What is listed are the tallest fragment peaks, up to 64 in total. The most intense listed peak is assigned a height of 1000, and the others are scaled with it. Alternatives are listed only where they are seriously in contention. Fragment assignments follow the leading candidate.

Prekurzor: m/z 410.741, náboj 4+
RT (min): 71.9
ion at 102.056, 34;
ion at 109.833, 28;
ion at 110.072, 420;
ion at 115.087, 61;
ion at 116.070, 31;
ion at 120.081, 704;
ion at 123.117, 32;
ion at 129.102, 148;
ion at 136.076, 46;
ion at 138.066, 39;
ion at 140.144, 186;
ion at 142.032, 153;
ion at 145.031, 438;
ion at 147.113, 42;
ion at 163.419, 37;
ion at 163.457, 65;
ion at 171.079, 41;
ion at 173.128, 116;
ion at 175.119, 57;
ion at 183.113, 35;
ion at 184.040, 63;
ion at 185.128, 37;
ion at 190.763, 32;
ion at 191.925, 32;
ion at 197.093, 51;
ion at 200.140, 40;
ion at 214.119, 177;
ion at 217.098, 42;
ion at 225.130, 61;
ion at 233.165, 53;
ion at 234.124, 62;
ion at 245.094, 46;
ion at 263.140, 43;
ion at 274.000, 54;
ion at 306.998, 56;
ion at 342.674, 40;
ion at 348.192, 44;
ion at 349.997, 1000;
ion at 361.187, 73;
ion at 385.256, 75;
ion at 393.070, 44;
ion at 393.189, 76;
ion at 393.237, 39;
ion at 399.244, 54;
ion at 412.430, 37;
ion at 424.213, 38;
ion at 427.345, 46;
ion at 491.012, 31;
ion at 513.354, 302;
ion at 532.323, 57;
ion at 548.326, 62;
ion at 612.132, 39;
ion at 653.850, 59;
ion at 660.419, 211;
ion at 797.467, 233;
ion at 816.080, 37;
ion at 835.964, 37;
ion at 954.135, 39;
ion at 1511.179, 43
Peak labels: 147.113 -> y1 +K | 513.354 -> y4 +PLR | 660.419 -> y5 +F | 399.244 -> y6(2+) +H | 548.326 -> y9(2+) +ANI | 214.119 -> b2 +VN | 361.187 -> b3 +F | 129.102 -> y1-18 | 200.140 -> y3-17(2+) | 197.093 -> b2-17 | 110.072 -> imm. H | 120.081 -> imm. F
Best candidate: VNFLAANIHFPLRK
Match confidence: 99%
Also possible: none close
Calculated monoisotopic mass: 1638.9358 Da | Intensity explained: 36% | Backbone bonds with an ion: 7 of 13

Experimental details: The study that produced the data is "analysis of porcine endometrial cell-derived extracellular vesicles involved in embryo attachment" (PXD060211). Material from Sus scrofa domesticus was analysed. Sample conditions: strain: primary endometrial cells; material: extracellular vesicles from cell culture medium; medium: DMEM without fetal bovine serum. Protein cleavage by trypsin. The data come from Q Exactive.